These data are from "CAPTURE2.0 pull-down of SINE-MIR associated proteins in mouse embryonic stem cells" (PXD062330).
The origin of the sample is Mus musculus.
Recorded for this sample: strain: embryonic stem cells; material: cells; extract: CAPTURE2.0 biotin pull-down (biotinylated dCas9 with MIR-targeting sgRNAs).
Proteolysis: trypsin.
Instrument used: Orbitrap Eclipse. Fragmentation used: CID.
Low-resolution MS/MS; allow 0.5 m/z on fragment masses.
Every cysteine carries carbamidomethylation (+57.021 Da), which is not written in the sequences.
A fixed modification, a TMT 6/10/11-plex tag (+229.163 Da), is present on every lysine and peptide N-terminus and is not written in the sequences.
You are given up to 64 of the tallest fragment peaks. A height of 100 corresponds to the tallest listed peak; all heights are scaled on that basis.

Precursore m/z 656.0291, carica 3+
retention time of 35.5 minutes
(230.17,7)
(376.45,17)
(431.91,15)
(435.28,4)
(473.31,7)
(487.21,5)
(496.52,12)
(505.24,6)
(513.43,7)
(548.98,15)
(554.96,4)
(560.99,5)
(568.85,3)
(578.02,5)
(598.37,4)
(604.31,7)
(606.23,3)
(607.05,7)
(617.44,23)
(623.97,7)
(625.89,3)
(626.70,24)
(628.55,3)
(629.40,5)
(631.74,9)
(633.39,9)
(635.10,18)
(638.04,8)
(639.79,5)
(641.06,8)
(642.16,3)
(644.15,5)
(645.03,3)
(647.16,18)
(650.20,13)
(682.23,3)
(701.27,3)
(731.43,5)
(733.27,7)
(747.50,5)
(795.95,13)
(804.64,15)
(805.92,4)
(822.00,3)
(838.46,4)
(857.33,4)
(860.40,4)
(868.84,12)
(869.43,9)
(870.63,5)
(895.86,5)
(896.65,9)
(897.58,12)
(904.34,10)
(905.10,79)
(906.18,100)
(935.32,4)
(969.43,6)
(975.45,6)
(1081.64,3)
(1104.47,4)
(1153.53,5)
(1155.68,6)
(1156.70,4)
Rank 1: ENMELEEKEK
P(correct): 99%
Chemical formula: C76[13C]12H147N16[15N]3O28S
Monoisotopic mass: 1965.0697 Da
Bonds covered: 9 of 9
Observed mass: 1965.065 Da
Order taken from the database: none
Fragment matches: 617.44 = y6(2+), 376.45 = y1, 804.64 = y9(2+), 431.91 = y3(2+), 650.20 = p-H2O(3+), 496.52 = y4(2+), 473.31 = b2, 733.27 = b4, 604.31 = b3, 505.24 = y2, 975.45 = b6, 731.43 = b8(2+), 747.50 = y8(2+), 560.99 = y5(2+), 1104.47 = b7, 682.23 = y7(2+)